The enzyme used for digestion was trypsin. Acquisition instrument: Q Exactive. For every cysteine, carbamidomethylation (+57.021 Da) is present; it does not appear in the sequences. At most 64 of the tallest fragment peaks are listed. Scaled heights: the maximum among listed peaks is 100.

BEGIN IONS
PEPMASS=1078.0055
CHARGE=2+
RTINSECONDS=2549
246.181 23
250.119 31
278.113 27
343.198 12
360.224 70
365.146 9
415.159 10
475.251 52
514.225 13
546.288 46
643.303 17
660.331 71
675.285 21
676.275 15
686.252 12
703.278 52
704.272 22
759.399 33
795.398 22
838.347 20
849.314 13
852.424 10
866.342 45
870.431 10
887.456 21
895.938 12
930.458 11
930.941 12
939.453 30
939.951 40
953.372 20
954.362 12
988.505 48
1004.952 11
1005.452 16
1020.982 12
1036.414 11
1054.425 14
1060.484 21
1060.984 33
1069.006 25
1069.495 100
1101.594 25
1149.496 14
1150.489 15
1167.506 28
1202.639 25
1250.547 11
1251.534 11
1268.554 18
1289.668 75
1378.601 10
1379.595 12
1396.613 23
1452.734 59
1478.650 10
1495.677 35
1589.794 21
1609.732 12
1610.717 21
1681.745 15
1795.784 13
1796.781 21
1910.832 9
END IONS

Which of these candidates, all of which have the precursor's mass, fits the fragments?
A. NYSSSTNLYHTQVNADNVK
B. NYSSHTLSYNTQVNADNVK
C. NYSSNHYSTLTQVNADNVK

Candidate C: NYSSNHYSTLTQVNADNVK.

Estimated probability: 99%
Explained peaks:
  246.18 y2+
  250.12 a2+
  278.11 b2+
  343.20 y3-NH3+
  360.22 y3+
  365.15 b3+
  415.16 internal NADN
  475.25 y4+
  546.29 y5+
  643.30 y6-NH3+
  660.33 y6+
  675.29 a6+
  686.25 b6-NH3+
  703.28 b6+
  759.40 y7+
  795.40 y14++
  838.35 a7+
  849.31 b7-NH3+
  852.42 y15++
  866.34 b7+
  870.43 y8-NH3+
  887.46 y8+
  895.94 y16++
  930.94 y17-NH3++
  939.45 y17++
  939.95 y17++ M+1
  953.37 b8+
  988.51 y9+
  1004.95 b18++
  1005.45 b18++ M+1
  1020.98 y18++
  1036.41 b9-H2O+
  1054.43 b9+
  1069.01 precursor-H2O++
  1069.50 precursor-NH3++
  1101.59 y10+
  1149.50 b10-H2O+
  1150.49 b10-NH3+
  1167.51 b10+
  1202.64 y11+
  1250.55 b11-H2O+
  1251.53 b11-NH3+
  1268.55 b11+
  1289.67 y12+
  1378.60 b12-H2O+
  1379.60 b12-NH3+
  1396.61 b12+
  1452.73 y13+
  1478.65 b13-NH3+
  1495.68 b13+
  1589.79 y14+
  1609.73 b14+
  1795.78 b16+
  1796.78 b16+ M+1